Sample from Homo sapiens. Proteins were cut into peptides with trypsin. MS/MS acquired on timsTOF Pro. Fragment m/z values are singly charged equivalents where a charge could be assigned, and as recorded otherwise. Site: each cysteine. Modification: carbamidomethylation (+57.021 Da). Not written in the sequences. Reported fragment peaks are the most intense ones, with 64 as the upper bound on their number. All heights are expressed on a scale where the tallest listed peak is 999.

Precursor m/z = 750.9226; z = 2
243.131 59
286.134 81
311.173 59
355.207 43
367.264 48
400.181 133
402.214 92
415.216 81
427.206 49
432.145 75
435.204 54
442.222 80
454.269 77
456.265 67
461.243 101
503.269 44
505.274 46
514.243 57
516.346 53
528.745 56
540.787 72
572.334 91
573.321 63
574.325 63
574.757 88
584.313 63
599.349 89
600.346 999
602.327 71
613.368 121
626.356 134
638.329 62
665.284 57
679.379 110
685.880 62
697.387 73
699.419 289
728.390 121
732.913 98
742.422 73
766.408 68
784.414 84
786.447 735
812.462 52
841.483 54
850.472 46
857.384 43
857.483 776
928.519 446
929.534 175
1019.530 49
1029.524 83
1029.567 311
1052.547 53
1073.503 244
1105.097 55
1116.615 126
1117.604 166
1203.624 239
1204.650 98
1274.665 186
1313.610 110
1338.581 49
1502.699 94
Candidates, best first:
  LLASSTAASVPNTLR (secure, 99%)
Mods: none
Calculated monoisotopic mass: 1499.8308 Da
Error: -0.1 ppm
From protein: Sialoadhesin (SIGLEC1, Q9BZZ2)
Neutral mass: 1499.831 Da
Order not fixed by the main ion series: P11-R15
Interpreted peaks: {"311.173": "int(VPN)", "454.269": "b5-H2O", "573.321": "b6", "600.346": "y5", "602.327": "y12++", "626.356": "b7-H2O", "697.387": "b8-H2O", "699.419": "y6", "742.422": "prec-NH3++", "784.414": "b9-H2O", "786.447": "y7", "857.483": "y8", "928.519": "y9", "1029.567": "y10", "1116.615": "y11", "1203.624": "y12", "1274.665": "y13"}